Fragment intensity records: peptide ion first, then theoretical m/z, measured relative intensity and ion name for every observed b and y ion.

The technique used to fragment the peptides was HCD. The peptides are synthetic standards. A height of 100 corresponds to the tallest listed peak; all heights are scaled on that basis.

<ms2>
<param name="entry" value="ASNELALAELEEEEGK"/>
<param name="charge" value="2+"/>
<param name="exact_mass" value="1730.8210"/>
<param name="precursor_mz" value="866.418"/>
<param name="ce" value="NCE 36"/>
<mz>147.1128 159.0764 204.1343 273.1194 333.1768 402.1619 462.2195 515.2460 586.2831 591.2620 699.3672 720.3046 770.4043 833.3887 899.4469 962.4313 1033.4684 1146.5525 1217.5896 1330.6737</mz>
<intensity>12 13 64 34 55 92 72 38 30 86 7 59 2 67 2 53 100 66 65 18</intensity>
<label>"y1" "b2" "y2" "b3" "y3" "b4" "y4" "b5" "b6" "y5" "b7" "y6" "b8" "y7" "b9" "y8" "y9" "y10" "y11" "y12"</label>
</ms2>

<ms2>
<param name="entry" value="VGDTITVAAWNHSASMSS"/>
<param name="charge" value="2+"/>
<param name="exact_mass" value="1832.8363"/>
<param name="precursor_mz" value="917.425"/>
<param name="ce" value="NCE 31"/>
<mz>157.0972 193.0819 272.1241 324.1224 373.1718 411.1544 486.2558 587.3035 686.3719 706.2825 755.8679 757.4091 820.3254 828.4462 1006.4047 1077.4418 1148.4789 1247.5474 1265.6273 1348.5950 1352.6593 1423.6964 1461.6791 1510.7285 1562.7268</mz>
<intensity>13 26 49 4 82 1 22 18 8 61 1 5 39 5 41 57 100 39 5 99 5 9 12 7 3</intensity>
<label>"b2" "y2" "b3" "y3" "b4" "y4" "b5" "b6" "b7" "y7" "b15 2+" "b8" "y8" "b9" "y9" "y10" "y11" "y12" "b12" "y13" "b13" "b14" "y14" "b15" "y15"</label>
</ms2>

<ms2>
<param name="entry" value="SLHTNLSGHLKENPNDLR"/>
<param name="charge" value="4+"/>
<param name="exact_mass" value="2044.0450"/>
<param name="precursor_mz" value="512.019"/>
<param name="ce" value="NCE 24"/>
<mz>175.1190 201.1234 288.2030 307.6665 333.6821 338.1823 377.1981 403.2299 412.5546 431.5617 439.2299 460.5724 474.2383 493.2567 498.2671 510.2671 517.2729 536.2814 548.2814 549.7988 553.2729 569.9639 586.6237 614.3256 615.6503 618.3282 646.8389 659.3491 666.3569 690.3549 716.3706 746.8970 857.4112</mz>
<intensity>4 16 88 61 3 20 3 16 15 4 9 5 14 38 10 6 14 10 7 13 11 40 80 19 100 12 29 11 8 18 22 4 5</intensity>
<label>"y1" "b2" "y2" "y5 2+" "b6 2+" "b3" "b7 2+" "y3" "y10 3+" "y11 3+" "b4" "y12 3+" "b9 2+" "y8 2+" "y13 3+" "b14 3+" "y4" "y14 3+" "b15 3+" "y9 2+" "b5" "y15 3+" "b16 3+" "y5" "y16 3+" "y10 2+" "y11 2+" "b12 2+" "b6" "y12 2+" "b13 2+" "y13 2+" "y7"</label>
</ms2>

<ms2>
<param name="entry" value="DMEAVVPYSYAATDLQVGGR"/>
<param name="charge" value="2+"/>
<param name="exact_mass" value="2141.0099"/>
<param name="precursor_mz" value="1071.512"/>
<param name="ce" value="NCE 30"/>
<mz>175.1190 247.0747 289.1619 376.1173 388.2303 447.1544 516.2889 546.2228 629.3729 645.2913 744.3999 749.3702 798.9045 845.4476 916.4847 987.5218 1150.5851 1237.6172 1400.6804 1497.7333 1596.8016 1695.8701</mz>
<intensity>2 12 5 21 4 58 2 34 17 5 3 6 3 5 8 9 7 9 4 100 13 2</intensity>
<label>"y1" "b2" "y3" "b3" "y4" "b4" "y5" "b5" "y6" "b6" "y7" "y14 2+" "y15 2+" "y8" "y9" "y10" "y11" "y12" "y13" "y14" "y15" "y16"</label>
</ms2>

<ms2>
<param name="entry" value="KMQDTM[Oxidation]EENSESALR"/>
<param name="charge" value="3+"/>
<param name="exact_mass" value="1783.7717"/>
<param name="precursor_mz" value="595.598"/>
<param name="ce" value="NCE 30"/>
<mz>175.1190 260.1427 288.2030 302.6416 359.2401 376.1593 388.2013 388.6985 440.6806 446.2722 503.2282 505.2019 575.3148 604.2759 605.7394 662.3468 751.3113 776.3897 880.3539 905.4323 1009.3965 1034.4749 1123.4395</mz>
<intensity>28 7 14 3 20 8 20 2 9 98 17 5 57 23 14 76 30 100 37 17 17 10 8</intensity>
<label>"y1" "b2" "y2" "b5 2+" "y3" "b6 2+" "b3" "y7 2+" "b7 2+" "y4" "b4" "b8 2+" "y5" "b5" "b10 2+" "y6" "b6" "y7" "b7" "y8" "b8" "y9" "b9"</label>
</ms2>

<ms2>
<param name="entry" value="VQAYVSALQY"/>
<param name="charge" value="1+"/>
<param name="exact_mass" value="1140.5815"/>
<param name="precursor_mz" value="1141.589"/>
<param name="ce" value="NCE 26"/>
<mz>228.1343 299.1714 310.1397 423.2238 462.2347 494.2609 561.3031 581.2930 648.3351 680.3614 719.3723 832.4564 843.4247 914.4618 960.5149 1042.5204</mz>
<intensity>18 35 27 13 87 5 64 29 24 25 90 100 16 7 42 1</intensity>
<label>"b2" "b3" "y2" "y3" "b4" "y4" "b5" "y5" "b6" "y6" "b7" "b8" "y7" "y8" "b9" "y9"</label>
</ms2>